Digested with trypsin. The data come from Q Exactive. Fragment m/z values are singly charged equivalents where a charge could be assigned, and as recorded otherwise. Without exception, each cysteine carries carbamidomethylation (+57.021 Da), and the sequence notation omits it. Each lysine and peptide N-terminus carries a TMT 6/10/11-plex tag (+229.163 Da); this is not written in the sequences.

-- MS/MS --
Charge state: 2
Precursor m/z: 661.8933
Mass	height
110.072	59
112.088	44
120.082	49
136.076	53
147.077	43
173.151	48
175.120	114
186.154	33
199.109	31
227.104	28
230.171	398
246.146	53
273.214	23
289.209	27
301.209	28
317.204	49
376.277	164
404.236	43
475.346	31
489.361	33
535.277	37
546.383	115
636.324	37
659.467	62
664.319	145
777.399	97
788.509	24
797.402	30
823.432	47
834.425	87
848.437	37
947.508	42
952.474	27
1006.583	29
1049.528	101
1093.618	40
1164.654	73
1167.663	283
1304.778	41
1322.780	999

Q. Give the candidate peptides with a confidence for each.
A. SSMEIGIK
Match probability: 99%

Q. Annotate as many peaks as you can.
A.
376.277: y1
489.361: y2
546.383: y3
659.467: y4
788.509: y5
1006.583: y7
317.204: b1
404.236: b2
535.277: b3
664.319: b4
777.399: b5
834.425: b6
947.508: b7
289.209: a1
636.324: a4
1322.780: p
230.171: tag ion

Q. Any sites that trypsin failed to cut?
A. No, none.